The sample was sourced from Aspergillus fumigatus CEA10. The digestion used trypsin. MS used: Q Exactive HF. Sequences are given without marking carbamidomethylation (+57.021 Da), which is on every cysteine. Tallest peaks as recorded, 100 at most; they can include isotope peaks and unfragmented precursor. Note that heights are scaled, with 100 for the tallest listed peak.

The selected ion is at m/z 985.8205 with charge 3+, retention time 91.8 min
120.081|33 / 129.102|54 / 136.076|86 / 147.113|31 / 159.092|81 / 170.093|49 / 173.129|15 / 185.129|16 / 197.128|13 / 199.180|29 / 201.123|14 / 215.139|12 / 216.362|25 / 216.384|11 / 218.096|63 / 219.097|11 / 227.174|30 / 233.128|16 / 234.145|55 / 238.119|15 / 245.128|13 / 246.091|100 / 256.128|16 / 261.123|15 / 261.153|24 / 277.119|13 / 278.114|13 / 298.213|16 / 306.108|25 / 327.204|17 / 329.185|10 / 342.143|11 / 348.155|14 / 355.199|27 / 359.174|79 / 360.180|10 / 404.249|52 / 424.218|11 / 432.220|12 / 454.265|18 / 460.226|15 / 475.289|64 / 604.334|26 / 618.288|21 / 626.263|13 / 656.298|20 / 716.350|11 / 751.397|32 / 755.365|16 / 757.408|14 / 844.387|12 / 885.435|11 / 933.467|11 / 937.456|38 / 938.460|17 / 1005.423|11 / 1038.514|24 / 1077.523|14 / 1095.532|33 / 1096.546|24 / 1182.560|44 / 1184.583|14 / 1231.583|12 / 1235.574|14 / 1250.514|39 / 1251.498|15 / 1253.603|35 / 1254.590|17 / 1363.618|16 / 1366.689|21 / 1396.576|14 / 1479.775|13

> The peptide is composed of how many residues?
Number of residues: 29.

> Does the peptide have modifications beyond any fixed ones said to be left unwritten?
No, nothing to report.

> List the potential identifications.
NMITGTSQADCAILIIASGTGEFEAGISK - almost certain, 99%

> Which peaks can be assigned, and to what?
mz,ion
246.091,b2+
359.174,b3+
475.289,y5+
218.096,a2+
234.145,y2+
129.102,y1-H2O+
404.249,y4+
1182.560,y12+
1250.514,b12+
937.456,y9+
1253.603,y13+
1095.532,y11+
120.081,imm(F)
751.397,y7+
147.113,y1+
227.174,int IL
199.180,int IL-CO
604.334,y6+
1038.514,y10+
1366.689,y14+
618.288,b6+
938.460,y9+ M+1
185.129,int AI
1363.618,b13+
298.213,int AIL
460.226,b4+
173.129,int IS-CO
201.123,int IS
1235.574,y13-H2O+
1077.523,y11-H2O+
348.155,int FEA
1479.775,y15+
277.119,int EF
197.128,int IT-H2O
215.139,int IT
342.143,b3-NH3+
329.185,int IASG
360.180,b3+ M+1

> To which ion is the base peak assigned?
m/z 246.091 is identified as b2+, representing the first 2 residues (NM), charge 1+.

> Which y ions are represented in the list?
y1, y2, y4, y5, y6, y7, y9, y10, y11, y12, y13, y14 and y15.

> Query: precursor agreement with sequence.
The theoretical value, m/z 985.8195, yields a relative error of +1.1 ppm.